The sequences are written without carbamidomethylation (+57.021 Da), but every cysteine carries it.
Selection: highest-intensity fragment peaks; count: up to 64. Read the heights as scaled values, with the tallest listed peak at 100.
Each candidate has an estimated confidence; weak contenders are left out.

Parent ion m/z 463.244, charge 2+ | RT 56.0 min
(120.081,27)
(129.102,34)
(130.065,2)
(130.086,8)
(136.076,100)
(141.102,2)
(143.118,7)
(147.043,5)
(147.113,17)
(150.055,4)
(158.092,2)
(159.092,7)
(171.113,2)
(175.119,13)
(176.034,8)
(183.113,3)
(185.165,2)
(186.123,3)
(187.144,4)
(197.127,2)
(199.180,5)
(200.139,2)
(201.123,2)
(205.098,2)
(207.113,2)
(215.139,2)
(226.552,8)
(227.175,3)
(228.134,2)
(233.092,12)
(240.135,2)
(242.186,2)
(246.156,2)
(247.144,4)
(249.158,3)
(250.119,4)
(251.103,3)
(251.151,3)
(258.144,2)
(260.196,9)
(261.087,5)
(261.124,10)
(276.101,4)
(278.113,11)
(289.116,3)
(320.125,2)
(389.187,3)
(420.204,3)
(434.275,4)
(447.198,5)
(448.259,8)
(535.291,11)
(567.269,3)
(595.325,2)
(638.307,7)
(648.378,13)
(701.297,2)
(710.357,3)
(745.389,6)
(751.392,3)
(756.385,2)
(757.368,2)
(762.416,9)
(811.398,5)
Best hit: YNLSGMLK
Confidence in the match: 99%
Formula: C41H68N10O12S
Calculated monoisotopic mass: 924.4739 Da
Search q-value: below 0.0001
Organism: Fervidobacterium pennivorans
Measured neutral mass: 924.473 Da
Cleavage: one end was not made by the enzyme
Residues the ladder does not order: G5-M6
Fragment assignments:
(120.081,27) ?
(129.102,34) y1-H2O
(130.065,2) ?
(130.086,8) y1-NH3
(136.076,100) immonium Y
(141.102,2) ?
(143.118,7) ?
(147.043,5) ?
(147.113,17) y1
(150.055,4) ?
(158.092,2) ?
(159.092,7) ?
(171.113,2) ?
(175.119,13) ?
(176.034,8) ?
(183.113,3) int(LS-H2O)
(185.165,2) ?
(186.123,3) ?
(187.144,4) ?
(197.127,2) ?
(199.180,5) ?
(200.139,2) int(NL-CO)
(201.123,2) int(LS)
(205.098,2) ?
(207.113,2) ?
(215.139,2) ?
(226.552,8) ?
(227.175,3) ?
(228.134,2) int(NL)
(233.092,12) ?
(240.135,2) int(LSG-H2O)
(242.186,2) y2-H2O
(246.156,2) ?
(247.144,4) ?
(249.158,3) ?
(250.119,4) a2
(251.103,3) ?
(251.151,3) ?
(258.144,2) int(LSG)
(260.196,9) y2
(261.087,5) b2-NH3
(261.124,10) ?
(276.101,4) int(SGM)
(278.113,11) b2
(289.116,3) ?
(320.125,2) ?
(389.187,3) int(LSGM)
(420.204,3) ?
(434.275,4) ?
(447.198,5) ?
(448.259,8) y4
(535.291,11) y5
(567.269,3) ?
(595.325,2) ?
(638.307,7) ?
(648.378,13) y6
(701.297,2) ?
(710.357,3) ?
(745.389,6) y7-NH3
(751.392,3) ?
(756.385,2) ?
(757.368,2) ?
(762.416,9) y7
(811.398,5) ?

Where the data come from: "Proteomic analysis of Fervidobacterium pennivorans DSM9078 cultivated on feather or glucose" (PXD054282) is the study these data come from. This one is from Fervidobacterium pennivorans DSM 9078. Experimental condition: strain: DSM 9078; genome: CP003260. The digesting enzyme was trypsin. The experiment used Orbitrap Exploris 480 as its mass spectrometer.